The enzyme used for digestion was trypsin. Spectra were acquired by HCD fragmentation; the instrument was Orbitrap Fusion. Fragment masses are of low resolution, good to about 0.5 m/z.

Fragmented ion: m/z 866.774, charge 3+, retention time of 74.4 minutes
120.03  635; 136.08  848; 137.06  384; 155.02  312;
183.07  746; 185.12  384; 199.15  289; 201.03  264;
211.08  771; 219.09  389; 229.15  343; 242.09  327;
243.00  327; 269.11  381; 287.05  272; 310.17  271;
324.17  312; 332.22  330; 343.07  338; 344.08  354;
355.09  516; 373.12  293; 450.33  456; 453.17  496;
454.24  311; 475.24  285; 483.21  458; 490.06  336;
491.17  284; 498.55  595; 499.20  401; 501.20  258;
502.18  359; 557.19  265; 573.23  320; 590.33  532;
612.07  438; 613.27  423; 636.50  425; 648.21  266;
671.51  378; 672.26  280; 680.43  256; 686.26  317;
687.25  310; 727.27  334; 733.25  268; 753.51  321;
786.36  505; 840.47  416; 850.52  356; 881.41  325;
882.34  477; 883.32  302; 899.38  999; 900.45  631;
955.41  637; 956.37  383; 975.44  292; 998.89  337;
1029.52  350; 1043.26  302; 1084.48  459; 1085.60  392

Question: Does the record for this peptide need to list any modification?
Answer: Yes, this peptide has a heavy SILAC label on K22.

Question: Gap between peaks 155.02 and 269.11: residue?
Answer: The interval measures 114.09 and matches asparagine (N), residue mass 114.04.

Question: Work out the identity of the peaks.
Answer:
ion	m/z
y1+ +K[Label:13C(6)15N(2)]	155.02
y2+ +N	269.11
y4+ +TI	483.21
y6+ +DE	727.27
y7+ +L	840.47
y8+ +D	955.41
y9+ +E	1084.48
y14++	850.52
b7+	786.36
b8+ +L	899.38
b11++ +PII	612.07
b4-H2O+	501.20
b8-H2O+	881.41
a3+	344.08
imm. F	120.03
imm. Y	136.08
b8+ isotope	900.45
y8+ isotope	956.37
y9+ isotope	1085.60

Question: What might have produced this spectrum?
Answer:
* QENFAPVLPIIEYEDLDETINK[Label:13C(6)15N(2)], 99%

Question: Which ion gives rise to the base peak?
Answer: Ion b8+ is the peak at m/z 899.38: the first 8 residues (QENFAPVL), charge 1+.